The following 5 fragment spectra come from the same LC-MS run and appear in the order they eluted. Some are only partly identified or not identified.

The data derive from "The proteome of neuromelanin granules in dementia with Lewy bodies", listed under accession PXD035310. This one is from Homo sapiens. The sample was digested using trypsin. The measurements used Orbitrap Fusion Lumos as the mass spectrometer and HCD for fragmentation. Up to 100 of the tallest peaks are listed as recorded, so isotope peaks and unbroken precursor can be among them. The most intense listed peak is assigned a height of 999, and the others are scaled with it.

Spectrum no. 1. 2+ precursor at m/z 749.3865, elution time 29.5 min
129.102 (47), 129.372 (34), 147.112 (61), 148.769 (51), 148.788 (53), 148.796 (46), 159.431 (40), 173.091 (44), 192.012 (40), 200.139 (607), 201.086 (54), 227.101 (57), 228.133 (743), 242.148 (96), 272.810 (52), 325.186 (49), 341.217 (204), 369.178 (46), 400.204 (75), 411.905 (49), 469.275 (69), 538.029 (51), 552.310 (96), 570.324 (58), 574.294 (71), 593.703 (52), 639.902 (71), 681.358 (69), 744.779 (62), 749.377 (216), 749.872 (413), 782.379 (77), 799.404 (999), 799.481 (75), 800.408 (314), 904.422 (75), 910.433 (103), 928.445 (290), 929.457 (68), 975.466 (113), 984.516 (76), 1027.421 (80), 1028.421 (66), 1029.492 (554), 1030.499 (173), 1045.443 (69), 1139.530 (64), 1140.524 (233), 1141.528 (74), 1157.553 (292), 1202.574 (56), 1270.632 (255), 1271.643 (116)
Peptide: [Carbamidomethyl]-GLLQTEPQNNQAK 0.70; something else 0.30
Precursor neutral mass: 1496.758 Da
Explained peaks: 147.112 is y1 | 574.294 is y5 | 799.404 is y7 | 400.204 is y7^2+ | 928.445 is y8 | 1029.492 is y9 | 1157.553 is y10 | 1270.632 is y11 | 228.133 is b2 | 341.217 is b3 | 469.275 is b4 | 570.324 is b5 | 129.102 is y1-18 | 782.379 is y7-17 | 910.433 is y8-18 | 1139.530 is y10-18 | 1140.524 is y10-17 | 552.310 is b5-18 | 681.358 is b6-18 | 200.139 is a2 | 227.101 is EP internal | 242.148 is LQ internal | 800.408 is y7 isotope | 1030.499 is y9 isotope | 1141.528 is y10-17 isotope | 1271.643 is y11 isotope

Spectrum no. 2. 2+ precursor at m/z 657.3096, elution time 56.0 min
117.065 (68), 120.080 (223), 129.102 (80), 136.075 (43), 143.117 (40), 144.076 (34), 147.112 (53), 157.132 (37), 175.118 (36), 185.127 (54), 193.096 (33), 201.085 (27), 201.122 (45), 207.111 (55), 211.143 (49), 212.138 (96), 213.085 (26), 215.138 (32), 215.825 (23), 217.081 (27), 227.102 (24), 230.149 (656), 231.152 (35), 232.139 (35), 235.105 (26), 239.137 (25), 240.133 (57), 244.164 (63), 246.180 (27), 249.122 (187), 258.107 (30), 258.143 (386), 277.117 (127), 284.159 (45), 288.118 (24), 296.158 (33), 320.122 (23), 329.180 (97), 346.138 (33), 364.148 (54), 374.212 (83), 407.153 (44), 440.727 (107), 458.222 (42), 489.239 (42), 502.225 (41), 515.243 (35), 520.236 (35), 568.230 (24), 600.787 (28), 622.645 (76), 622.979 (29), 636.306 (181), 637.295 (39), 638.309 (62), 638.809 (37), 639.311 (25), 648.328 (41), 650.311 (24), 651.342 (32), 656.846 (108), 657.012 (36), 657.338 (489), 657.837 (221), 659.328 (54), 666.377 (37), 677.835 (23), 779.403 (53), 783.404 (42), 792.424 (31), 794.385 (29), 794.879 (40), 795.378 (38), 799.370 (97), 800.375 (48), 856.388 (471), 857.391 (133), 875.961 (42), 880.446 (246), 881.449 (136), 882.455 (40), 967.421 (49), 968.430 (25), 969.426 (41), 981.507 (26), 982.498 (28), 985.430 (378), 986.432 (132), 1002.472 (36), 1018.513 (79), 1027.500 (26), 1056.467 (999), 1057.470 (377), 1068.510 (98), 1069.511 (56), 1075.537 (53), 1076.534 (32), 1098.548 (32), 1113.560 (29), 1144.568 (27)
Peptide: [Carbamidomethyl]-SLAEGYFDAAGR 0.65; something else 0.35
Precursor neutral mass: 1312.605 Da
Explained peaks: 175.118 is y1 | 232.139 is y2 | 374.212 is y4 | 489.239 is y5 | 636.306 is y6 | 799.370 is y7 | 856.388 is y8 | 985.430 is y9 | 1056.467 is y10 | 258.143 is b2 | 329.180 is b3 | 458.222 is b4 | 515.243 is b5 | 967.421 is y9-18 | 240.133 is b2-18 | 117.065 is a1 | 230.149 is a2 | 157.132 is LA-28 internal | 185.127 is LA internal | 201.085 is AE internal | 258.107 is AEG internal | 120.080 is immonium F | 136.075 is immonium Y | 231.152 is a2 isotope | 800.375 is y7 isotope | 857.391 is y8 isotope | 968.430 is y9-18 isotope | 986.432 is y9 isotope | 1057.470 is y10 isotope

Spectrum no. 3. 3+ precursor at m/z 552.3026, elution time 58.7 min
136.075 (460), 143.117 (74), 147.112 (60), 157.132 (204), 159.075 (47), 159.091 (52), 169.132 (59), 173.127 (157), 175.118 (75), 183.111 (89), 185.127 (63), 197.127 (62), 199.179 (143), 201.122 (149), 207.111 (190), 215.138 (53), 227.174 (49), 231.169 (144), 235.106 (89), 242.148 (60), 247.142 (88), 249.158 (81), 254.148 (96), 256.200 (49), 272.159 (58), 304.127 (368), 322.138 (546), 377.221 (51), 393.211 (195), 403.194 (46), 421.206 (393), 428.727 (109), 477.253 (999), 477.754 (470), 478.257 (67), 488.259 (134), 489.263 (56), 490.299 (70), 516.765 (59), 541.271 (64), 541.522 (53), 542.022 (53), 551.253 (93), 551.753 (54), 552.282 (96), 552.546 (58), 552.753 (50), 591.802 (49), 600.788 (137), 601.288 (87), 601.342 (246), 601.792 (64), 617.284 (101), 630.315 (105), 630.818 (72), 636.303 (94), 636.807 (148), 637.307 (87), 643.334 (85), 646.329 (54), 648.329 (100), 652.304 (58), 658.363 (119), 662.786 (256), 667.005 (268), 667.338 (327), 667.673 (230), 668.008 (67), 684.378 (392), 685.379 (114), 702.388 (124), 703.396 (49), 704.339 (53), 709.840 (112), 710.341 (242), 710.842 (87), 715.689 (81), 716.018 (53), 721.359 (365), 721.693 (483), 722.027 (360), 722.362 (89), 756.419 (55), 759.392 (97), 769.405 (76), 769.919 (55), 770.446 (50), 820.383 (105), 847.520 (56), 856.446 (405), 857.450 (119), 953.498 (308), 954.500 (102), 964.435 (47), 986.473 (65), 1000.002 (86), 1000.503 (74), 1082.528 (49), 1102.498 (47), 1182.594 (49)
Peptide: [Carbamidomethyl]-HPPVLTPPDQEVIR 0.20; H[Carbamidomethyl]PPVLTPPDQEVIR 0.10; something else 0.70
Precursor neutral mass: 1653.886 Da
Explained peaks (best match): 175.118 is y1 | 759.392 is y6 | 856.446 is y7 | 428.727 is y7^2+ | 953.498 is y8 | 477.253 is y8^2+ | 488.259 is b4 | 601.342 is b5 | 702.388 is b6 | 684.378 is b6-18 | 477.754 is y8^2+ isotope | 478.257 is y8^2+ 2nd isotope | 489.263 is b4 isotope | 685.379 is b6-18 isotope | 703.396 is b6 isotope | 857.450 is y7 isotope | 954.500 is y8 isotope

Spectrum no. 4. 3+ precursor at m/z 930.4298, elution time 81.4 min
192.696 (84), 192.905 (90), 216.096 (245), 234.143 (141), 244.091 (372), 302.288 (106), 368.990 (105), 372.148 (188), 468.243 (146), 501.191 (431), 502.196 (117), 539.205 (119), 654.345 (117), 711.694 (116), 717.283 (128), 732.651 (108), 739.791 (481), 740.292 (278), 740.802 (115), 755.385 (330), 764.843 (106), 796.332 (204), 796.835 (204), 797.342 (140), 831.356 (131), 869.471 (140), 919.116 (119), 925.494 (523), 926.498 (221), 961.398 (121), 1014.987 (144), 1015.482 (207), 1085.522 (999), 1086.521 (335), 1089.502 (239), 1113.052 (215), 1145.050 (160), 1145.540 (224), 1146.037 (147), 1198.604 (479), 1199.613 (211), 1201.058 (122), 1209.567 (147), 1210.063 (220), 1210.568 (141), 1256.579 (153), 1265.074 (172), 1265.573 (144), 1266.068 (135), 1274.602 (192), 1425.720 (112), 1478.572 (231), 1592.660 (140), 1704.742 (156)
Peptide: [Carbamidomethyl]-ADQELM[Oxidation]TYSHDNIIC[Carbamidomethyl]GITSVSFSK 0.60; AD[Carbamidomethyl]QELM[Oxidation]TYSHDNIIC[Carbamidomethyl]GITSVSFSK 0.10; something else 0.30
Precursor neutral mass: 2788.268 Da
Explained peaks (best match): 234.143 is y2 | 468.243 is y4 | 654.345 is y6 | 755.385 is y7 | 925.494 is y9 | 1085.522 is y10 | 1198.604 is y11 | 1425.720 is y13 | 1014.987 is y18^2+ | 1145.050 is y20^2+ | 1209.567 is y21^2+ | 244.091 is b2 | 372.148 is b3 | 501.191 is b4 | 1478.572 is b12 | 739.791 is b12^2+ | 796.332 is b13^2+ | 1704.742 is b14 | 961.398 is b16^2+ | 1201.058 is y21-17^2+ | 1265.074 is y22-17^2+ | 216.096 is a2 | 502.196 is b4 isotope | 740.292 is b12^2+ isotope | 796.835 is b13^2+ isotope | 797.342 is b13^2+ 2nd isotope | 926.498 is y9 isotope | 1015.482 is y18^2+ isotope | 1086.521 is y10 isotope | 1199.613 is y11 isotope | 1210.063 is y21^2+ isotope | 1210.568 is y21^2+ 2nd isotope | 1265.573 is y22-17^2+ isotope | 1266.068 is y22-17^2+ 2nd isotope

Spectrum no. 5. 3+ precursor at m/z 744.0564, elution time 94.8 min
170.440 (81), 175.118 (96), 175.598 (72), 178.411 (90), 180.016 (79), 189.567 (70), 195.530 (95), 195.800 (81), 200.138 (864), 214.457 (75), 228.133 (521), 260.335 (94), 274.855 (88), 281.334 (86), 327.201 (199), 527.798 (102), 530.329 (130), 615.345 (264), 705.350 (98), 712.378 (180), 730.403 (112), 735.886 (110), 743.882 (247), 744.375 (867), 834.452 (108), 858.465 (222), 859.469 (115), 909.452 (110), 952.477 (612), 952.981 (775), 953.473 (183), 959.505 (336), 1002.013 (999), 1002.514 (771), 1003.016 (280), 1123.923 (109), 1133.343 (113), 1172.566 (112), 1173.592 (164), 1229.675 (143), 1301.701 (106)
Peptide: [Carbamidomethyl]-GLVSSDELAKDVTGAEALLER 0.70; something else 0.30
Precursor neutral mass: 2229.147 Da
Explained peaks: 175.118 is y1 | 530.329 is y4 | 730.403 is y6 | 858.465 is y8 | 959.505 is y9 | 1173.592 is y11 | 1301.701 is y12 | 952.477 is y18^2+ | 1002.013 is y19^2+ | 228.133 is b2 | 327.201 is b3 | 1172.566 is b11 | 200.138 is a2 | 859.469 is y8 isotope | 952.981 is y18^2+ isotope | 1002.514 is y19^2+ isotope | 1003.016 is y19^2+ 2nd isotope